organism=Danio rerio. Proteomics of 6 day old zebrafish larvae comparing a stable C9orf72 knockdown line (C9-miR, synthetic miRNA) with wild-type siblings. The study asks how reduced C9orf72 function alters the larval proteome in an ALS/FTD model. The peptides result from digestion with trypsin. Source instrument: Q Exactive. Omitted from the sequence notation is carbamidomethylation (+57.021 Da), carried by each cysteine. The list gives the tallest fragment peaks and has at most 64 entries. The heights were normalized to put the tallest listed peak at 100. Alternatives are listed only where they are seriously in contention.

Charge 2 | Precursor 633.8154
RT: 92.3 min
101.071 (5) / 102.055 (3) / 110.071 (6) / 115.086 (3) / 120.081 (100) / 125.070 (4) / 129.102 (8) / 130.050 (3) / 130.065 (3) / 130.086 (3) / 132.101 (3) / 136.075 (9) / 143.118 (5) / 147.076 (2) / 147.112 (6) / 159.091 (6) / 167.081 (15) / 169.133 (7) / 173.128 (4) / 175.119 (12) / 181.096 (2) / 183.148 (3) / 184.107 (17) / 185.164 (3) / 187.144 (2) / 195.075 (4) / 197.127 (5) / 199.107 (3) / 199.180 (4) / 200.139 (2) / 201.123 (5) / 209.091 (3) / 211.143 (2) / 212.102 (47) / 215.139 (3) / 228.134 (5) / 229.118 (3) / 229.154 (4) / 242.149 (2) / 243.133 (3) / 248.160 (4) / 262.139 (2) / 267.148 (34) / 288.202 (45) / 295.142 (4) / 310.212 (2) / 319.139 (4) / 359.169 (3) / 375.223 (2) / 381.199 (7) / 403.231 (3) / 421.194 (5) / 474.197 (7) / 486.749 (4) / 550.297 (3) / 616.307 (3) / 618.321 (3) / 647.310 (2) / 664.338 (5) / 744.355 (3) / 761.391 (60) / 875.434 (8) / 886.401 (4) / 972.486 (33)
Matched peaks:
175.119 y1 +R
288.202 y2 +L
403.231 y3 +D
550.297 y4 +F
664.338 y5 +N
761.391 y6 +P
381.199 y6++
875.434 y7 +N
972.486 y8 +P
486.749 y8++
295.142 b2 +FF
647.310 y5-NH3
267.148 a2
184.107 int PN-CO
201.123 int DL-CO
212.102 int PN
229.118 int DL
359.169 int FPN
474.197 int PNFD
120.081 immonium F
Shortlist:
1. FFPNPNFDLR (confidence 0.99)
Mods: none | Theoretical neutral mass: 1265.6193 Da | Error: -2.4 ppm | Protein: Sodium/potassium-transporting ATPase subunit beta (atp1b4, E7F9R1) | Residues: 275-284 | Taxon: Danio rerio | Precursor neutral mass: 1265.616 Da | Order not fixed by the main ion series: none